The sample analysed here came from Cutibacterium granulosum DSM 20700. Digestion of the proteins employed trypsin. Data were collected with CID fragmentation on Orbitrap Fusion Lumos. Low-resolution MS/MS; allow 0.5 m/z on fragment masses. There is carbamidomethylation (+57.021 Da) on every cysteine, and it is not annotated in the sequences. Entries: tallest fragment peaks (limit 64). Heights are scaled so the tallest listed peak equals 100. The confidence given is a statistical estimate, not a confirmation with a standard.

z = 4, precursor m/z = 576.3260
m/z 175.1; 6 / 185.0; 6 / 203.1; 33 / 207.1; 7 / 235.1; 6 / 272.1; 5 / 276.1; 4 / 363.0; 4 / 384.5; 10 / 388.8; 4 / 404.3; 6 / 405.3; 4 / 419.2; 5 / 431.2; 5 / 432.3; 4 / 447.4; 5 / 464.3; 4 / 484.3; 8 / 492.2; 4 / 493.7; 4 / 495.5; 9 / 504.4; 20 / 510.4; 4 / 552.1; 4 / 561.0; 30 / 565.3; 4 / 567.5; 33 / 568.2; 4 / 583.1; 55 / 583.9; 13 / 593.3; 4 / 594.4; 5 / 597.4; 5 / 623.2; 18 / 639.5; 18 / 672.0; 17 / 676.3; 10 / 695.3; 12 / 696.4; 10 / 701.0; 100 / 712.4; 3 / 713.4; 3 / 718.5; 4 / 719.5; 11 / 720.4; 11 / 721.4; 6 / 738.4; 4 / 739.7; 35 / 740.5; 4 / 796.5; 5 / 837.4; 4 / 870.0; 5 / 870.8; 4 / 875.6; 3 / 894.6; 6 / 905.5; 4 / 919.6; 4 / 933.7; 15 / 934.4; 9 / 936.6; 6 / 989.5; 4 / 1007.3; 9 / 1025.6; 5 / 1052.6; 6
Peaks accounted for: y4 484.3, y5 597.4, y7^2 384.5, y11^2 583.1, y12^2 639.5, y14^2 739.7, y18^2 933.7, y19^2 1007.3, y19^3 672.0, y20^3 701.0, b2 203.1, b6 565.3, b7 712.4, b10 1025.6, b21^3 719.5, b3-H2O 272.1, b4-H2O 419.2, b11-H2O^2 561.0, a2 175.1
Likeliest peptide: TTSFGAFISLLPGKDGLLHISK (99%)
Molecular formula: C107H172N26O30 | Calculated mass: 2301.2733 Da | Precursor mass error: +0.7 ppm | Explained intensity: 55% | Cleavages seen: 12 of 21 | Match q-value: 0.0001 | From protein: Polyribonucleotide nucleotidyltransferase (pnp, U1F923) | Observed mass: 2301.275 Da | Residues whose order the peaks leave open: G5-A6, S9-L10, P12-D15, G16-L17, H19-S21